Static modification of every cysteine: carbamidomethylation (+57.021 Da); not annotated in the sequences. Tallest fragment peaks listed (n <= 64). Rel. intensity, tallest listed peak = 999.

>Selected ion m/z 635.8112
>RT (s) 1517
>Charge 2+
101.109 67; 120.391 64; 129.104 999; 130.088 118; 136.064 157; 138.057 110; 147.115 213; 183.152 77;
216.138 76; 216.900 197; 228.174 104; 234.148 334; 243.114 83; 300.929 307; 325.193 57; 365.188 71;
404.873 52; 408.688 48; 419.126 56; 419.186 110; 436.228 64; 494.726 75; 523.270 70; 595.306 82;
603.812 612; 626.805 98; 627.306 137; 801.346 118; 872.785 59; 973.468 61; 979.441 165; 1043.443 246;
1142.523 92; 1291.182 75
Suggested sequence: KVNQMM[+15.9949]SAMSK
Certainty: 50%
Other contenders: KVNQM[+15.9949]MSAMSK - 50%
The site of the modification is ambiguous.
Neutral mass: 1269.608 Da
Assigned peaks for the first candidate:
  101.109 a1
  129.104 y1-H2O
  130.088 y1-NH3
  147.115 y1
  216.138 y2-H2O
  228.174 b2
  234.148 y2
  325.193 b3-NH3
  365.188 y3
  436.228 y4
  523.270 y5
  603.812 p-CH4SO 2+
  626.805 p-H2O 2+
  627.306 p-NH3 2+
  801.346 y7
  1043.443 y9
  1142.523 y10

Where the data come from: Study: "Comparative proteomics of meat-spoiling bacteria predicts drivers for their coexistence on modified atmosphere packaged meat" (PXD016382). Enzyme: trypsin. Which instrument and fragmentation? Q Exactive HF-X and HCD.